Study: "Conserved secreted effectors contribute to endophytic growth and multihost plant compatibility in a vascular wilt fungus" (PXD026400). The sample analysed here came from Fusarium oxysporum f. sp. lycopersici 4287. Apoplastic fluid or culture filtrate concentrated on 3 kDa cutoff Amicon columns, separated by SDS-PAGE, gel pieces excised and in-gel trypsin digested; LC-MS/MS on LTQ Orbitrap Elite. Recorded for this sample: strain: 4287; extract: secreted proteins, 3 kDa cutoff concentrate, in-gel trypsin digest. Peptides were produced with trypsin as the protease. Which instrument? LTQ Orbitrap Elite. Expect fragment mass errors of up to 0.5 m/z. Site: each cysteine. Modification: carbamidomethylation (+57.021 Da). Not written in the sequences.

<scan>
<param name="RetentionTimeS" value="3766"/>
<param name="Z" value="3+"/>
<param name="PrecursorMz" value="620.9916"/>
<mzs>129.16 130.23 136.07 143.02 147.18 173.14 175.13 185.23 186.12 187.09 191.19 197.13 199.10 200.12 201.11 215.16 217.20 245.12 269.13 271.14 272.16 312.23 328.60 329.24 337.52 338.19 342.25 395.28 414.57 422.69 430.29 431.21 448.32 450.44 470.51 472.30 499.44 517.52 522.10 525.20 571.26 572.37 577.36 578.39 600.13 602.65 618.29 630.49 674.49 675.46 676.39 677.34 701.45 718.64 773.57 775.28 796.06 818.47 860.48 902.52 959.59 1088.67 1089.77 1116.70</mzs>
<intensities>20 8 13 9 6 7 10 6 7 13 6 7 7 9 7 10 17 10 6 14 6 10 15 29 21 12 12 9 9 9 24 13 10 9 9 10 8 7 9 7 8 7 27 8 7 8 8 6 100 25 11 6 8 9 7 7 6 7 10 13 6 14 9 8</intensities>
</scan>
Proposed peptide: AAQAAGFKDVEVPFTPGR [confident]
Molecular formula: C84H129N23O25; Calculated monoisotopic mass: 1859.9530 Da; Mass error: -0.0 ppm; Intensity explained: 48%; Neutral mass: 1859.953 Da
Peak annotations: b2 (143.02), y1 (175.13), y2-NH3 (215.16), b3 (271.14), y3-NH3 (312.23), y3 (329.24), b4 (342.25), b5-H2O (395.28), y4 (430.29), y5 (577.36), y5 13C (578.39), y6 (674.49), y6 13C (675.46), y7 (773.57), y15 2+ (796.06), b9 (860.48), y8 (902.52), b10 (959.59), b11 (1088.67), b11 13C (1089.77), y10 (1116.70)